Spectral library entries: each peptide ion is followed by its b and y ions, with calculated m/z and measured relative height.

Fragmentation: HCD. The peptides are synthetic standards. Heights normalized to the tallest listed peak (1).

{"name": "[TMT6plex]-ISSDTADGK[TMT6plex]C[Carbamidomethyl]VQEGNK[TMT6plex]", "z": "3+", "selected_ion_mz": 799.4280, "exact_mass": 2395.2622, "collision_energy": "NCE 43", "peaks": [[343.254,0.90,"b1"],[376.276,0.68,"y1"],[430.286,0.40,"b2"],[490.319,0.20,"y2"],[517.318,0.14,"b3"],[547.340,0.86,"y3"],[632.345,1.00,"b4"],[667.372,0.14,"b9++"],[676.383,0.46,"y4"],[733.393,0.43,"b5"],[739.414,0.54,"y9++"],[747.387,0.14,"b10++"],[796.927,0.13,"y10++"],[804.430,0.51,"b6"],[860.951,0.07,"b12++"],[882.969,0.13,"y12++"],[903.510,0.23,"y6"],[919.457,0.68,"b7"],[976.478,0.08,"b8"],[1027.515,0.07,"y15++"],[1063.540,0.17,"y7"]]}

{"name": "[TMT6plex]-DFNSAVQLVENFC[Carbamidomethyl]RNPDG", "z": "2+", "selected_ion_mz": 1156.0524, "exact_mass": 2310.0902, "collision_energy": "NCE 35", "peaks": [[288.119,0.17,"y3"],[345.197,1.00,"b1"],[402.162,0.05,"y4"],[492.266,0.25,"b2"],[558.263,0.07,"y5"],[606.308,0.31,"b3"],[693.341,0.33,"b4"],[764.378,0.52,"b5"],[863.446,0.46,"b6"],[865.362,0.08,"y7"],[955.475,0.15,"b14++"],[979.405,0.25,"y8"],[991.505,0.45,"b7"],[1012.497,0.22,"b15++"],[1061.023,0.04,"b16++"],[1104.589,0.24,"b8"],[1108.448,0.18,"y9"],[1118.536,0.47,"b17++"],[1203.657,0.14,"b9"],[1207.516,0.13,"y10"],[1320.600,0.12,"y11"],[1332.700,0.09,"b10"],[1446.743,0.03,"b11"],[1448.659,0.14,"y12"],[1547.727,0.09,"y13"],[1618.764,0.07,"y14"],[1705.796,0.04,"y15"],[1819.839,0.03,"y16"],[1966.908,0.05,"y17"]]}

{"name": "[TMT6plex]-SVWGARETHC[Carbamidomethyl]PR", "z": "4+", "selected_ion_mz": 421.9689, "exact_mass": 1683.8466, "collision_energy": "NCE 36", "peaks": [[136.589,0.03,"y2++"],[175.119,1.00,"y1"],[272.172,0.70,"y2"],[285.134,0.09,"y4++"],[317.202,0.65,"b1"],[335.658,0.04,"y5++"],[361.842,0.06,"y9+++"],[416.271,0.56,"b2"],[432.202,0.57,"y3"],[443.758,0.19,"b6++"],[508.280,0.21,"b7++"],[513.749,0.09,"y8++"],[542.259,0.69,"y9++"],[558.804,0.24,"b8++"],[569.261,0.12,"y4"],[602.350,0.08,"b3"],[627.333,0.15,"b9++"],[635.299,0.19,"y10++"],[659.371,0.10,"b4"],[670.309,0.04,"y5"],[730.409,0.07,"b5"],[799.352,0.07,"y6"]]}

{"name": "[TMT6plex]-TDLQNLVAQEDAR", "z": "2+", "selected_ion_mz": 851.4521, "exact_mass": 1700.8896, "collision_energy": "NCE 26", "peaks": [[175.119,0.09,"y1"],[246.156,1.00,"y2"],[331.218,0.08,"b1"],[361.183,0.09,"y3"],[446.245,0.36,"b2"],[490.226,0.02,"y4"],[559.329,0.07,"b3"],[618.284,0.03,"y5"],[687.387,0.07,"b4"],[689.321,0.09,"y6"],[788.390,0.06,"y7"],[801.430,0.07,"b5"],[901.474,0.03,"y8"],[914.514,0.09,"b6"],[1013.583,0.11,"b7"],[1015.517,0.04,"y9"],[1084.620,0.04,"b8"],[1143.575,0.03,"y10"],[1212.679,0.02,"b9"],[1256.659,0.08,"y11"],[1341.721,0.02,"b10"],[1371.686,0.03,"y12"],[1456.748,0.15,"b11"],[1527.785,0.01,"b12"]]}

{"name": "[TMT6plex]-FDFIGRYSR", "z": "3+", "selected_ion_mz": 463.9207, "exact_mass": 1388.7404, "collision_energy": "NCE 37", "peaks": [[175.119,0.15,"y1"],[262.151,0.06,"y2"],[319.672,0.03,"y5++"],[376.214,0.03,"y6++"],[377.239,0.09,"b1"],[425.214,0.13,"y3"],[449.748,0.48,"y7++"],[483.274,0.04,"b6++"],[492.266,1.00,"b2"],[507.262,0.07,"y8++"],[608.322,0.08,"b8++"],[638.337,0.05,"y5"],[639.334,0.45,"b3"],[751.421,0.01,"y6"],[752.418,0.06,"b4"],[809.440,0.03,"b5"],[1013.516,0.02,"y8"]]}

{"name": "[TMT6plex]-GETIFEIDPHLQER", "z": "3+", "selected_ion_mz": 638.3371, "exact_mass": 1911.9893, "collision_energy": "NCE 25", "peaks": [[175.119,0.08,"y1"],[304.162,0.02,"y2"],[341.685,0.36,"y5++"],[390.212,1.00,"y6++"],[416.234,0.04,"b2"],[432.220,0.10,"y3"],[447.725,0.05,"y7++"],[504.267,0.03,"y8++"],[517.282,0.19,"b3"],[545.304,0.28,"y4"],[568.788,0.01,"y9++"],[630.366,0.44,"b4"],[642.323,0.01,"y10++"]]}

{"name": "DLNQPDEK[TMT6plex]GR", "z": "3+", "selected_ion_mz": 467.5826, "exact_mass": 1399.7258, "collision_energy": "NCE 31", "peaks": [[175.119,0.10,"y1"],[229.118,0.11,"b2"],[232.140,0.03,"y2"],[295.203,0.04,"y3++"],[343.161,0.04,"b3"],[359.724,0.15,"y4++"],[417.238,0.04,"y5++"],[465.764,1.00,"y6++"],[529.793,0.12,"y7++"],[586.815,0.79,"y8++"],[930.521,0.04,"y6"]]}